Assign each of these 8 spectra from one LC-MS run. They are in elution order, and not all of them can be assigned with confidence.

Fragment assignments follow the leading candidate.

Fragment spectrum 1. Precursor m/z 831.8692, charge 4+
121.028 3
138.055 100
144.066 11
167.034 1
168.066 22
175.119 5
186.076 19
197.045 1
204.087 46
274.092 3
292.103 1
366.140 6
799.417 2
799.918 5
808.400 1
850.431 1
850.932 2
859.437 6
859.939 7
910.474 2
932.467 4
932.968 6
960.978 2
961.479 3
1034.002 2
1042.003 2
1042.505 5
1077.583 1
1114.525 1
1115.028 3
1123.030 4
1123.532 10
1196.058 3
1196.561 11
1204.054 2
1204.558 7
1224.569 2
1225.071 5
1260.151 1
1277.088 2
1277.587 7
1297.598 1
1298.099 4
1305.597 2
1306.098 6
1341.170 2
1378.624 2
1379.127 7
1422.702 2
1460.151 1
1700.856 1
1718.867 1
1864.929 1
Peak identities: 138.055 = HexNAc fragment | 144.066 = HexNAc fragment | 168.066 = HexNAc-2H2O | 175.119 = y_1 | 186.076 = HexNAc-H2O | 204.087 = HexNAc | 366.140 = HexHexNAc | 859.437 = Y1++ | 859.939 = Y1++ 13C | 910.474 = y_7 | 932.467 = Y1+Fuc++ | 932.968 = Y1+Fuc++ 13C | 960.978 = Y2++ | 961.479 = Y2++ 13C | 1034.002 = Y2+Fuc++ | 1042.003 = Y3++ | 1123.030 = Y4++ | 1123.532 = Y4++ 13C | 1204.054 = Y5++ | 1204.558 = Y5++ 13C
Best hit: (tmtpro)-ANDTSYIRDR plus an N-glycan near 1810 Da; its composition is open (0.90)

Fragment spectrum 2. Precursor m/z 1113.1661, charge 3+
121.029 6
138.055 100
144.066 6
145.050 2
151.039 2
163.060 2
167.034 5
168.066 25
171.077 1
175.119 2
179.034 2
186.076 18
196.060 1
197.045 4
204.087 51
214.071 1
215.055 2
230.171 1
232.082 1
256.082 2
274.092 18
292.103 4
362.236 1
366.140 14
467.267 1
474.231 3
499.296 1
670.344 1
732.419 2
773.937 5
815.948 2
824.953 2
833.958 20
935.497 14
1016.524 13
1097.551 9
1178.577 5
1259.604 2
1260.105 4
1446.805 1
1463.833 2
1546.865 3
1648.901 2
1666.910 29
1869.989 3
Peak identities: 138.055 = HexNAc fragment | 144.066 = HexNAc fragment | 168.066 = HexNAc-2H2O | 175.119 = y_1 | 186.076 = HexNAc-H2O | 204.087 = HexNAc | 274.092 = NeuAc-H2O | 292.103 = NeuAc | 362.236 = b_1 | 366.140 = HexHexNAc | 499.296 = b_2 | 732.419 = Y0++ | 833.958 = Y1++ | 935.497 = Y2++ | 1016.524 = Y3++ | 1097.551 = Y4++ | 1178.577 = Y5++ | 1463.833 = Y0 | 1666.910 = Y1 | 1869.989 = Y2
Best hit: (tmtpro)-GHTLTLN(HexNAc3Hex6NeuAc1)FTR via the M+1 peak (0.90)
From protein: Lysosome-associated membrane glycoprotein 1 (LAMP1, P11279)
Residues the ladder does not order: T3-T9

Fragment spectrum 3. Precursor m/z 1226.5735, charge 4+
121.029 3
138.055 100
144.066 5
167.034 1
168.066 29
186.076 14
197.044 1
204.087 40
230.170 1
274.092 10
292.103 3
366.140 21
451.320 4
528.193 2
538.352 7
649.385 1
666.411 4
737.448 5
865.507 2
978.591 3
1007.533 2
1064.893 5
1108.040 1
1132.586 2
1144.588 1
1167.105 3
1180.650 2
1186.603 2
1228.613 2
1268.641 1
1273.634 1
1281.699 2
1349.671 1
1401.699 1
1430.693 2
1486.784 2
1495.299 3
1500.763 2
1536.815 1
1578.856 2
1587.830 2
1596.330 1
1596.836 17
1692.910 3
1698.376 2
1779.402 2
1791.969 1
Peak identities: 138.055 = HexNAc fragment | 144.066 = HexNAc fragment | 168.066 = HexNAc-2H2O | 186.076 = HexNAc-H2O | 204.087 = HexNAc | 274.092 = NeuAc-H2O | 292.103 = NeuAc | 366.140 = HexHexNAc | 451.320 = y_1 | 528.193 = Hex2HexNAc | 538.352 = y_2 | 649.385 = y_3-NH3 | 666.411 = y_3 | 737.448 = y_4 | 865.507 = y_5 | 978.591 = y_6 | 1064.893 = Y1+++ | 1132.586 = Y2+++ | 1180.650 = y_8 | 1186.603 = Y3+++ | 1281.699 = y_9 | 1495.299 = Y0++ | 1578.856 = y_12 | 1596.836 = Y1++ | 1692.910 = y_14 | 1698.376 = Y2++ | 1779.402 = Y3++ | 1791.969 = y_15
Best hit: (tmtpro)-NN(HexNAc4Hex5NeuAc1)ATVHEQVGGPSLTSDLQAQSK(tmtpro) (0.90)
From protein: Vitronectin (VTN, P04004)
Residues the ladder does not order: N1-Q8, P12-L14, S16-D17

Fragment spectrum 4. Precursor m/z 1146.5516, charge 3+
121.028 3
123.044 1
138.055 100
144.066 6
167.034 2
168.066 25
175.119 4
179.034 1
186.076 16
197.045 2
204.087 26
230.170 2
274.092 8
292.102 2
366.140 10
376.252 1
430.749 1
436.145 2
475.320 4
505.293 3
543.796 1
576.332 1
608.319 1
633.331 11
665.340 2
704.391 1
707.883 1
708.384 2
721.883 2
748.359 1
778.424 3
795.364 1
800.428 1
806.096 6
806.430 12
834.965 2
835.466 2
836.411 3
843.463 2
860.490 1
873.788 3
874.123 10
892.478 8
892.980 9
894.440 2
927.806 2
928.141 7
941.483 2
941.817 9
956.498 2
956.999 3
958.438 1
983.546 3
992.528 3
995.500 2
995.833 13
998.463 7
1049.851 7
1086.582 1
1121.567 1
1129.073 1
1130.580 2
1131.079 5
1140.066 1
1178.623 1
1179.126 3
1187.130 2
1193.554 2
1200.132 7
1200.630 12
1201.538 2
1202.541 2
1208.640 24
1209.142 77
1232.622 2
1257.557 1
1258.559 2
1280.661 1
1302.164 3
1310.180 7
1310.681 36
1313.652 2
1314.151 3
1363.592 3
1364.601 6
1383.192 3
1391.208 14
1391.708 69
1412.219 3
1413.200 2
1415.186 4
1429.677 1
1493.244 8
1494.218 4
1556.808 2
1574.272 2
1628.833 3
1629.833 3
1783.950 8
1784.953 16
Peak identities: 138.055 = HexNAc fragment | 144.066 = HexNAc fragment | 168.066 = HexNAc-2H2O | 175.119 = y_1 | 186.076 = HexNAc-H2O | 204.087 = HexNAc | 274.092 = NeuAc-H2O | 292.102 = NeuAc | 366.140 = HexHexNAc | 376.252 = b_1 | 430.749 = b_6++ | 505.293 = b_2 | 543.796 = b_8++ | 576.332 = b_3 | 608.319 = b_9++ | 633.331 = y_6 | 665.340 = b_10++ | 704.391 = b_5 | 721.883 = b_11++ | 748.359 = y_7 | 778.424 = b_12++ | 806.096 = Y0+++ | 806.430 = Y0+++ 13C | 834.965 = b_13++ | 835.466 = b_13++ 13C | 843.463 = b_6-NH3 | 860.490 = b_6 | 873.788 = Y1+++ | 874.123 = Y1+++ 13C | 892.478 = b_14++ | 892.980 = b_14++ 13C | 956.498 = y_18++ | 956.999 = y_18++ 13C | 1086.582 = b_8 | 1208.640 = Y0++ | 1310.180 = Y1++ | 1783.950 = b_14 | 1784.953 = b_14 13C
Best hit: (tmtpro)-AEAGARPEENLILDAQATSR with O-linked sugar of composition HexNAc2Hex2NeuAc1 (+1021.360 Da) (unlocalised) (0.90)

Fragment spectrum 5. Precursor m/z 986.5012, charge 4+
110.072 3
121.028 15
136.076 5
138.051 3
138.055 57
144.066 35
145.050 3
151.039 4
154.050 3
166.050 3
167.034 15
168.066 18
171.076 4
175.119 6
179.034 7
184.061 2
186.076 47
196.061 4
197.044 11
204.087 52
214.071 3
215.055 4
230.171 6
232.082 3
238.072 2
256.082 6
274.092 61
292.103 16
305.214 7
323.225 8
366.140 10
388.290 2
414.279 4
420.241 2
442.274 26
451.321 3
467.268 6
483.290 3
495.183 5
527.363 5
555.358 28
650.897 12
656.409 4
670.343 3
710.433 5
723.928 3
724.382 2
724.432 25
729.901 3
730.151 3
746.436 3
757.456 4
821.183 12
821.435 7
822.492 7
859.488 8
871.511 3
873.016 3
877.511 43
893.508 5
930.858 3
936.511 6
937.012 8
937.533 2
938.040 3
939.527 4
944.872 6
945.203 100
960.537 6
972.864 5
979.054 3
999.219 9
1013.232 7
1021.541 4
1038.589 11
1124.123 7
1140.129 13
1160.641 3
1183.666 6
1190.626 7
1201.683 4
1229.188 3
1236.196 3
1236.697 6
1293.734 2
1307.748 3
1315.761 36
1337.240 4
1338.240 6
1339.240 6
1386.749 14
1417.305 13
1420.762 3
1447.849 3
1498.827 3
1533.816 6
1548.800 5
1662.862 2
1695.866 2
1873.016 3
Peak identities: 110.072 = Imm-H | 138.055 = HexNAc fragment | 144.066 = HexNAc fragment | 168.066 = HexNAc-2H2O | 175.119 = y_1 | 186.076 = HexNAc-H2O | 204.087 = HexNAc | 274.092 = NeuAc-H2O | 292.103 = NeuAc | 305.214 = tag ion | 366.140 = HexHexNAc | 414.279 = a_1 | 442.274 = b_1 | 483.290 = b_7+++ | 527.363 = a_2 | 555.358 = b_2 | 650.897 = b_6++ | 656.409 = y_6 | 724.432 = b_7++ | 746.436 = int PSK(tmtpro)E | 757.456 = y_7 | 822.492 = b_9++ | 873.016 = b_10++ | 877.511 = Y0+++ | 893.508 = int PSK(tmtpro)EF | 937.533 = b_11++ | 938.040 = y_14-NH3++ | 945.203 = Y1+++ | 979.054 = b_12-H2O++ | 1038.589 = y_16++ | 1183.666 = y_11 | 1315.761 = Y0++ | 1417.305 = Y1++ | 1447.849 = b_7
Best hit: (tmtpro)-HIPSK(tmtpro)EFPVTETPLVTAR with O-linked sugar of composition HexNAc2Hex2NeuAc2 (+1312.455 Da); the site is not settled (0.90)

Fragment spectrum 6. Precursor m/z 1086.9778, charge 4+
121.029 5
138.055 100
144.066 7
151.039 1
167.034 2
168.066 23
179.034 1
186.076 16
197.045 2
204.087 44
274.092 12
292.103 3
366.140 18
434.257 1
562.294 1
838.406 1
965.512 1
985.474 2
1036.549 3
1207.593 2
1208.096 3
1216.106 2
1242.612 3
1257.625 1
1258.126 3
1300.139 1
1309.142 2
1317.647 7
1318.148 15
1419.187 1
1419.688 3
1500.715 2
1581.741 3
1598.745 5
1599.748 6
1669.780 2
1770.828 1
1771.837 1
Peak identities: 138.055 = HexNAc fragment | 144.066 = HexNAc fragment | 168.066 = HexNAc-2H2O | 186.076 = HexNAc-H2O | 204.087 = HexNAc | 274.092 = NeuAc-H2O | 292.103 = NeuAc | 366.140 = HexHexNAc | 434.257 = b_1 | 562.294 = y_5 | 838.406 = y_7 | 985.474 = y_8 | 1216.106 = Y0++ | 1242.612 = y_11 | 1317.647 = Y1++ | 1318.148 = Y1++ 13C | 1419.187 = Y2++ | 1419.688 = Y2++ 13C | 1598.745 = y_15 | 1599.748 = y_15 13C | 1669.780 = y_16 | 1770.828 = y_17 | 1771.837 = y_17 13C
Best hit: (tmtpro)-EN(HexNAc4Hex5NeuAc1)LTAPGSDSAVFFEQGTTR (0.90)
From protein: Ceruloplasmin (CP, P00450)
Residues the ladder does not order: N2-L3, P6-D9, S10-V12, F14-E15, Q16-R20

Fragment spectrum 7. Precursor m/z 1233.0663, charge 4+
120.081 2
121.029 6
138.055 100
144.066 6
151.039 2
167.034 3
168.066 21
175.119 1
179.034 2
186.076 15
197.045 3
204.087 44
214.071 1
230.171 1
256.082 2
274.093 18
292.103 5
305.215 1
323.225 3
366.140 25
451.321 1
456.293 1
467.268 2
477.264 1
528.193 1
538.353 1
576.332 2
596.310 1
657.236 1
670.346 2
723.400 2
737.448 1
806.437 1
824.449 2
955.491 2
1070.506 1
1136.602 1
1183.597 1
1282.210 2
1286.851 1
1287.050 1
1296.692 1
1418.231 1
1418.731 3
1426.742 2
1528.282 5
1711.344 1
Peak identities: 138.055 = HexNAc fragment | 144.066 = HexNAc fragment | 168.066 = HexNAc-2H2O | 175.119 = y_1 | 186.076 = HexNAc-H2O | 204.087 = HexNAc | 305.215 = tag ion | 366.140 = HexHexNAc | 456.293 = y_4 | 528.193 = Hex2HexNAc | 670.346 = y_7-NH3 | 1070.506 = b_8 | 1183.597 = b_9 | 1296.692 = b_10 | 1426.742 = Y0++ | 1528.282 = Y1++
Best hit: (tmtpro)-GC(cam)SSSTSVLLTLDNNVVNGSSPAIR plus an N-glycan near 2077 Da; its composition is open (0.90)

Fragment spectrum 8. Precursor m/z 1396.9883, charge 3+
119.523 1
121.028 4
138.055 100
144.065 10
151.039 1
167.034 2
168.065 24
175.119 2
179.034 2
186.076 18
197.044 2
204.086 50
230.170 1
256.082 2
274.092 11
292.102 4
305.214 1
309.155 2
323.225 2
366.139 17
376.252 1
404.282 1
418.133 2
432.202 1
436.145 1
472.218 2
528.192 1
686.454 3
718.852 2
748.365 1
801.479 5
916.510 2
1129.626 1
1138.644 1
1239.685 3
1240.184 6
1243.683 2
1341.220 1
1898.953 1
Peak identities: none
Best hit: unknown

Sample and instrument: Sample species: Homo sapiens. Sample conditions: material: aortic valve leaflet; extract: guanidine HCl extract, glycopeptide enriched (HILIC-Z); multiplexed groups: control valve, noncalcified and calcified regions of diseased valve, pooled reference. Enzyme: trypsin. Fragment spectra were generated by HCD and measured on Orbitrap Ascend.